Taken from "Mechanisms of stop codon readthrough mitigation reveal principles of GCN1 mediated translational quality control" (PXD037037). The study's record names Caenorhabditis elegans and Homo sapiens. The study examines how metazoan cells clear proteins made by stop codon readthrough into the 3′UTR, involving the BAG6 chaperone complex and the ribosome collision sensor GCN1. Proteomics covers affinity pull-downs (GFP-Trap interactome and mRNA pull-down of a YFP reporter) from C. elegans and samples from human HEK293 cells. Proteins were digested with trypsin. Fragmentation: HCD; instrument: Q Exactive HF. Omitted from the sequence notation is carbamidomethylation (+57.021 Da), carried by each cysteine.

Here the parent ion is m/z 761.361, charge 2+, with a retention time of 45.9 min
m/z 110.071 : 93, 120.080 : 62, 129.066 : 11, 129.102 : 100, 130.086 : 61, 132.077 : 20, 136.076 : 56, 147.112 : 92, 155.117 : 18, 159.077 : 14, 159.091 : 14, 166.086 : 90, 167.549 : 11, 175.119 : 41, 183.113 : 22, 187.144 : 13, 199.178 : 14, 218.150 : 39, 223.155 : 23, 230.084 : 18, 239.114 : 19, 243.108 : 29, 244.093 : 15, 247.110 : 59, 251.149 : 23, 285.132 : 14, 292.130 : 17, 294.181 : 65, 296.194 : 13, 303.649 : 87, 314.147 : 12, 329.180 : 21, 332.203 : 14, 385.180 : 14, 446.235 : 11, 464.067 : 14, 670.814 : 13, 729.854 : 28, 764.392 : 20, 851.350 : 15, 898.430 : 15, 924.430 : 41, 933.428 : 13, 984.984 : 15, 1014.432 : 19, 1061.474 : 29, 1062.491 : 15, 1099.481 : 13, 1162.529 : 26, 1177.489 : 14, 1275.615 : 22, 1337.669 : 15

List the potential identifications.
VM[Oxidation]ITHCNLNEFK 99%

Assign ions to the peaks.
129.102 (y_1-H2O) | 110.071 (immonium H) | 147.112 (y_1) | 294.181 (y_2) | 120.080 (immonium F) | 130.086 (y_1-NH3) | 247.110 (b_2) | 924.430 (y_7) | 1061.474 (y_8) | 1162.529 (y_9) | 183.113 (b_2-CH4SO) | 1275.615 (y_10) | 764.392 (y_6) | 332.203 (a_3) | 1099.481 (b_9) | 296.194 (b_3-CH4SO)

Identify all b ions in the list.
b2 and b9.

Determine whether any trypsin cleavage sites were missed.
Missed cleavages: none.